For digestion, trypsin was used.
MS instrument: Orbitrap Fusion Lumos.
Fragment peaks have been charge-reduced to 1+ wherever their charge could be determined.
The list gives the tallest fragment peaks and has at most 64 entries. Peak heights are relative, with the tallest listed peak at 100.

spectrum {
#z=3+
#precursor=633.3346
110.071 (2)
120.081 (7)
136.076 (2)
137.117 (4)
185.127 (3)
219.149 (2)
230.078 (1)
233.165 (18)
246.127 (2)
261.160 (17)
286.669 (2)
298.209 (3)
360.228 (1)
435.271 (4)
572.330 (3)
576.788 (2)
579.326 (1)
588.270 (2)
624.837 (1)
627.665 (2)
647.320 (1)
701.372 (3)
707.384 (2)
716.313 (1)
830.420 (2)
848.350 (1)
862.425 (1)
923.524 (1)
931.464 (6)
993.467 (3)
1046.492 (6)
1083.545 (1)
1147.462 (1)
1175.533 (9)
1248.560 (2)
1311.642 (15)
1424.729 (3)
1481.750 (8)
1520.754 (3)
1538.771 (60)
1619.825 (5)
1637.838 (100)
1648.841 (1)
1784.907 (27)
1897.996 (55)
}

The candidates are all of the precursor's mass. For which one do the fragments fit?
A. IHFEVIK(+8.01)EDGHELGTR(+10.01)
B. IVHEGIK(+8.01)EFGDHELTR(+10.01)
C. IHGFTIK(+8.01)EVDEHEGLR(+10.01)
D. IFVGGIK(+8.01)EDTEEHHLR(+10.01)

Candidate D, IFVGGIK(+8.01)EDTEEHHLR(+10.01). Matches among the b and y ions: 2 for A, 2 for B, 3 for C and 19 for D.

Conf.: almost certain, 98%
Fragment assignments:
immonium H 110.071
immonium F 120.081
y1 185.127
a2 233.165
b2 261.160
y4²⁺ 286.669
y2 298.209
b3 360.228
y3 435.271
y4 572.330
y9²⁺ 588.270
parent-NH3³⁺ 627.665
y10-H2O²⁺ 647.320
y5 701.372
y6 830.420
y7 931.464
y8 1046.492
y9 1175.533
y10 1311.642
y11 1424.729
y12 1481.750
y13-H2O 1520.754
y13 1538.771
y14-H2O 1619.825
y14 1637.838
y15 1784.907
parent 1897.996